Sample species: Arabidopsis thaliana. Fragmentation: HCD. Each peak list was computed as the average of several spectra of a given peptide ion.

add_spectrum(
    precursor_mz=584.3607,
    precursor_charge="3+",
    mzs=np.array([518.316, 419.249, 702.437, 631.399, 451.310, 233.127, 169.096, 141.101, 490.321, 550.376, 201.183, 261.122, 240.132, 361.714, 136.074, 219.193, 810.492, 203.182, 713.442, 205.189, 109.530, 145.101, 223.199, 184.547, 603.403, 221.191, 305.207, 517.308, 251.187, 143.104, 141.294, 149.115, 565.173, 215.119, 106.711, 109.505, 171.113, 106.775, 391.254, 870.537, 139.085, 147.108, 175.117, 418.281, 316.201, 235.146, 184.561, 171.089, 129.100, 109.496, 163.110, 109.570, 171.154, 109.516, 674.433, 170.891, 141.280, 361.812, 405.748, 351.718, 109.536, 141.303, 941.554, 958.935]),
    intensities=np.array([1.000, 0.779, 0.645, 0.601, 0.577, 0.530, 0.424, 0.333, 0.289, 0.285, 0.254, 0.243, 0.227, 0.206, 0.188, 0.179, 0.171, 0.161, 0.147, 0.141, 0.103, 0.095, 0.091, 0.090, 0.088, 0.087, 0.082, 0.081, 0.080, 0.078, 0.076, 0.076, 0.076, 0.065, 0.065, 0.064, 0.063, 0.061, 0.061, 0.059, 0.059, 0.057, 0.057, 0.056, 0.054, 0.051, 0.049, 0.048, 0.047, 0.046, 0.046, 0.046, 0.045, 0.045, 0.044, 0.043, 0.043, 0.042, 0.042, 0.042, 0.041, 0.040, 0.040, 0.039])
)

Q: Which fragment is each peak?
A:
y1 +K[iTRAQ8plex]	451.310
y2 +V	550.376
y3 +Y	713.442
y4 +P	810.492
y4(2+)	405.748
b1 +[iTRAQ8plex]-N	419.249
b2 +V	518.316
b3 +L	631.399
b4 +A	702.437
b6 +PA	870.537
b7 +A	941.554
a1	391.254
a2	490.321
a3	603.403
a4	674.433
AP-CO internal	141.101
AP internal	169.096
PY-CO internal	233.127
APA internal	240.132
PY internal	261.122
Y immonium	136.074
cleaved tag	305.207

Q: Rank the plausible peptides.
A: [iTRAQ8plex]-NVLAPAAPYVK[iTRAQ8plex]
Probability: 99%
Close rivals: none

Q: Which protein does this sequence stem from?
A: Assimilatory sulfite reductase (ferredoxin), chloroplastic (SIR, Q9LZ66), residues 204 to 214.